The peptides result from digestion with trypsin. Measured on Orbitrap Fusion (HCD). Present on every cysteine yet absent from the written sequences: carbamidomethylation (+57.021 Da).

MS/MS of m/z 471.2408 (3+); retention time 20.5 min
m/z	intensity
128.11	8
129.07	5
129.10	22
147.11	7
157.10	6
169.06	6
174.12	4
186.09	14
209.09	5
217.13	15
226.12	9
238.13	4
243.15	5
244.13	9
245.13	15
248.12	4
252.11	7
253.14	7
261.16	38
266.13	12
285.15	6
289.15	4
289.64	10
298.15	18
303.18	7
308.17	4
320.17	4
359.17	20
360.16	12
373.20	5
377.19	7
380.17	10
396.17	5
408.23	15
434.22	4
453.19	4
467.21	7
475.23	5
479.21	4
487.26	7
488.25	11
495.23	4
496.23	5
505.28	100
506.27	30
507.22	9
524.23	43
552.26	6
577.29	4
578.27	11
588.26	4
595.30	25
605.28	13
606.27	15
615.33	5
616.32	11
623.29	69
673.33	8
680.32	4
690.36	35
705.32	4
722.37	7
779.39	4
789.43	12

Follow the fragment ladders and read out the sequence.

Since the precursor at m/z 471.2408 has charge 3+, its neutral mass is 1410.701 Da.

Start at 19.018 (water plus a proton) and follow the y series from the C-terminus:
y1 147.11: +128.09 = K
y2 261.16: +114.05 = N
y3 408.23: +147.07 = F
y4 505.28: +97.05 = P
y6 690.36: +185.08 = a gap that fits A + N, or G + Q (order open)
y7 789.43: +99.07 = V
MH+ minus the last y ion: 622.28 = a gap (residues unknown)

b series, read from the N-terminus, beginning at a proton (1.007):
b 129.07: +128.06 = a gap that fits Q, or A + G (order open)
b 266.13: +137.06 = H
b 380.17: +114.04 = N
b 524.23: +144.06 = a gap that fits G + S (order open)
b 623.29: +99.06 = V
b 722.37: +99.08 = V
b 779.39: +57.02 = G

Across the two ladders, b 779.39 to the complement of y 505.28: 128.05 = Q

The steps fix <128.06>HN<144.06>VVGQPFNK, where a mass stands for residues that they leave open.

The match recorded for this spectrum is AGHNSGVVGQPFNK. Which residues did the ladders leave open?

AG weighs 128.059, for the gap of 128.06.
SG weighs 144.053, for the gap of 144.06.
The peptide's calculated mass is 1410.700 Da.

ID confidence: 99%
Identified fragments: 129.07 is b2, 129.10 is y1-H2O, 147.11 is y1, 157.10 is internal-GV, 186.09 is internal-GQ, 217.13 is internal-PF-CO, 226.12 is internal-QP, 238.13 is a3, 243.15 is y2-H2O, 244.13 is y2-NH3, 245.13 is internal-PF, 248.12 is b3-H2O, 252.11 is internal-HN, 253.14 is y4^2, 261.16 is y2, 266.13 is b3, 359.17 is internal-PFN, 380.17 is b4, 396.17 is internal-GHNS, 408.23 is y3, 488.25 is y4-NH3, 496.23 is a6, 505.28 is y4, 524.23 is b6, 595.30 is a7, 605.28 is b7-H2O, 606.27 is b7-NH3, 616.32 is y5-NH3, 623.29 is b7, 673.33 is y6-NH3, 690.36 is y6, 705.32 is b8-NH3, 722.37 is b8, 779.39 is b9, 789.43 is y7